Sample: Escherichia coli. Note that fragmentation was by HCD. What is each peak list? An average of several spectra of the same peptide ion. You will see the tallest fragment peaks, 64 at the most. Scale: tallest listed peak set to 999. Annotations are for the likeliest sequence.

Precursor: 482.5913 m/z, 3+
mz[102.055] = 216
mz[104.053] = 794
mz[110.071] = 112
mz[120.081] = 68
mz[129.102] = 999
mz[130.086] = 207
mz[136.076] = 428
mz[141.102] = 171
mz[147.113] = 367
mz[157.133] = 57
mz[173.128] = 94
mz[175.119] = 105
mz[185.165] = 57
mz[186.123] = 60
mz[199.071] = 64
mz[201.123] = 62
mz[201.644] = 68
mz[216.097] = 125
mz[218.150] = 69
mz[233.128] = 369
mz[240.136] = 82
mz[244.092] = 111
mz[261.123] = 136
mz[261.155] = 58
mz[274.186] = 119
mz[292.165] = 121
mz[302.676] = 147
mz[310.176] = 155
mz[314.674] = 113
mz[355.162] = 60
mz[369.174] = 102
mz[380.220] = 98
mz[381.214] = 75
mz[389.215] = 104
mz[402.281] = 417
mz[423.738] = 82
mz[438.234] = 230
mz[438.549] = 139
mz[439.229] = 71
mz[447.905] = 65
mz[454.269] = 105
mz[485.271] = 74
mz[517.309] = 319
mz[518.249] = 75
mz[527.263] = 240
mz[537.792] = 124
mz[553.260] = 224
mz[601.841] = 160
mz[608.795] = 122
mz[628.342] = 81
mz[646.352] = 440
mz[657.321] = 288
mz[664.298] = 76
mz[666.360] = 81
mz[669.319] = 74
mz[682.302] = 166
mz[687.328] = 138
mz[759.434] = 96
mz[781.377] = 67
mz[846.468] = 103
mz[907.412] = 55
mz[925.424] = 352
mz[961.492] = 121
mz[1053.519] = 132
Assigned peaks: imm(E) = 102.055, y1-H2O = 129.102, y1-NH3 = 130.086, y1 = 147.113, y3(2+) = 201.644, a2 = 216.097, b2 = 244.092, y5-H2O(2+) = 314.674, b3-NH3 = 355.162, y6(2+) = 380.220, y3 = 402.281, y7(2+) = 423.738, b4 = 485.271, y4 = 517.309, y9(2+) = 537.792, y10(2+) = 601.841, y5-H2O = 628.342, y5 = 646.352, y11(2+) = 666.360, b6-H2O = 669.319, b6 = 687.328, y6 = 759.434, y7 = 846.468, y8 = 961.492
Ranking:
#1 NEKLN(+0.98)SLEDVRK (prob. 0.99)
PTMs: deamidation on N5
Intensity explained: 44%
Backbone bonds with an ion: 10 of 11
From protein: Catalase HPII (katE, P21179)
Position in protein: 62-73
Taxon: Escherichia coli